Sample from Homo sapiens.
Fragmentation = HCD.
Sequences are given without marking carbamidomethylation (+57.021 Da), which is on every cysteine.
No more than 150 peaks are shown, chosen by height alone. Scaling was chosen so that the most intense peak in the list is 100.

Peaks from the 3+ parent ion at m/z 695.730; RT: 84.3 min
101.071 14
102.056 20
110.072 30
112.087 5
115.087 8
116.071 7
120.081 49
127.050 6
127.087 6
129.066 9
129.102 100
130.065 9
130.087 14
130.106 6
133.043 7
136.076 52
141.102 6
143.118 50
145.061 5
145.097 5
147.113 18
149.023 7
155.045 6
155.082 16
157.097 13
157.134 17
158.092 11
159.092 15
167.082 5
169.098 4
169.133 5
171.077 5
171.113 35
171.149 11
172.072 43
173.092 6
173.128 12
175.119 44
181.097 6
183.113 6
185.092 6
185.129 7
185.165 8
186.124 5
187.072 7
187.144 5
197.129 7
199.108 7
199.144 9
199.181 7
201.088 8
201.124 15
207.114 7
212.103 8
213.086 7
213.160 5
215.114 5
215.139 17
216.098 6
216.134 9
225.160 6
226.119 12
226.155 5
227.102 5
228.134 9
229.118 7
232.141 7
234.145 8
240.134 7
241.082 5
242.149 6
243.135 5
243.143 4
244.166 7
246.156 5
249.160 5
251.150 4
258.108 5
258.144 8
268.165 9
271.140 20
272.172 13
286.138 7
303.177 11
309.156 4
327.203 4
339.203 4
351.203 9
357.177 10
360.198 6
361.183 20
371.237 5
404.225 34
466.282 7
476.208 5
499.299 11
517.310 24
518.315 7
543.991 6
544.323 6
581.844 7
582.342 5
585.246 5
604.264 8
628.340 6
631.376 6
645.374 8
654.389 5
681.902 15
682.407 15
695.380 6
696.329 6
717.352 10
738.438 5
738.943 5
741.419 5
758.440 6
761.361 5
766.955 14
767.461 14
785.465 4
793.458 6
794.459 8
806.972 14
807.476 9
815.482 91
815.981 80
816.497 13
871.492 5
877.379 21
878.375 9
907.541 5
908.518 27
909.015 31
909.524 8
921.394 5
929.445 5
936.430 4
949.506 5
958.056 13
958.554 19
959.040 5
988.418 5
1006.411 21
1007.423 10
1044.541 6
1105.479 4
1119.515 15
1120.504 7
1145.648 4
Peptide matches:
1. AVVGEPGITVTHLAVNRVPR - highly likely, 90%
PTMs: none
Molecular formula: C92H157N29O26
Theoretical neutral mass: 2084.1855 Da
Cleavages seen: 12 of 19
Taxon: Homo sapiens
Neutral mass: 2084.168 Da
Labelled peaks: 175.12 (y1), 272.17 (y2), 371.24 (y3), 186.12 (y3^2), 581.84 (y10^2), 631.38 (y11^2), 681.90 (y12^2), 738.44 (y13^2), 766.96 (y14^2), 815.48 (y15^2), 908.52 (y17^2), 958.06 (y18^2), 171.11 (b2), 327.20 (b4), 158.09 (y1-NH3), 794.46 (y7-NH3), 907.54 (y8-NH3), 1145.65 (y10-NH3), 758.44 (y14-NH3^2), 806.97 (y15-NH3^2), 871.49 (y16-NH3^2), 143.12 (a2), 268.17 (int(PGI)), 286.14 (int(VGE)), 102.06 (E immonium), 110.07 (H immonium), 112.09 (R-NH3 immonium), 582.34 (y10^2 13C), 682.41 (y12^2 13C), 738.94 (y13^2 13C), 767.46 (y14^2 13C), 807.48 (y15-NH3^2 13C), 815.98 (y15^2 13C), 909.02 (y17^2 13C), 909.52 (y17^2 13C2), 958.55 (y18^2 13C)